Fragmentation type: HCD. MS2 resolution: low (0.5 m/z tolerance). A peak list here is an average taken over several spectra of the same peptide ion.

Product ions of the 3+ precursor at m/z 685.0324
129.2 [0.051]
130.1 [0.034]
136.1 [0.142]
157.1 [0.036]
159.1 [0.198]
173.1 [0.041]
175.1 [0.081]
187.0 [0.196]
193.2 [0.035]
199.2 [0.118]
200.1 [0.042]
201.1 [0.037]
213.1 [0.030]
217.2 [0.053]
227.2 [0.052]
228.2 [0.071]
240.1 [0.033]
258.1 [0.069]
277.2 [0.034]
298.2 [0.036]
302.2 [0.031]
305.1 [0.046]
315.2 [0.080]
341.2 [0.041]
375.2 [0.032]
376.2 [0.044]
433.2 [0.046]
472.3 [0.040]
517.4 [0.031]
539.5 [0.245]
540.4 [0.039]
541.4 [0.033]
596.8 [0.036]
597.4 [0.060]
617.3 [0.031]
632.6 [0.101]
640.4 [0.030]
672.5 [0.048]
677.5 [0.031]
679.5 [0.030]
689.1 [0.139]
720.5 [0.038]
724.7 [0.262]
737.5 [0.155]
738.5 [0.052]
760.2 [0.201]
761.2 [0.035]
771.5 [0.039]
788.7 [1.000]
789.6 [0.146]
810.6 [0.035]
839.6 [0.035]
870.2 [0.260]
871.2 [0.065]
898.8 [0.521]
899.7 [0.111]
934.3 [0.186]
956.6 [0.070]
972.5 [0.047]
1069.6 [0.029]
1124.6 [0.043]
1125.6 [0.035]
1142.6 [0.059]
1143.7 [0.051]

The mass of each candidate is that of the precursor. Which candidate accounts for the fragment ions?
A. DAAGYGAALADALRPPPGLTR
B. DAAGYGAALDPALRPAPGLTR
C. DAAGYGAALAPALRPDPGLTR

A; DAAGYGAALADALRPPPGLTR.

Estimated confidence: 99%
Peaks accounted for: 136.1 Y immonium, 157.1 y(1)-H2O, 159.1 a(2), 175.1 y(1), 187.0 b(2), 240.1 b(3)-H2O, 315.2 b(4), 539.5 y(10)++, 632.6 y(12)++, 640.4 y(6), 689.1 y(13)++, 720.5 y(7)-NH3, 724.7 y(14)++, 737.5 y(7), 738.5 y(7) M+1, 760.2 y(15)++, 788.7 y(16)++, 870.2 y(17)++, 898.8 y(18)++, 934.3 y(19)++, 1142.6 b(13)-H2O, 1143.7 b(13)-H2O M+1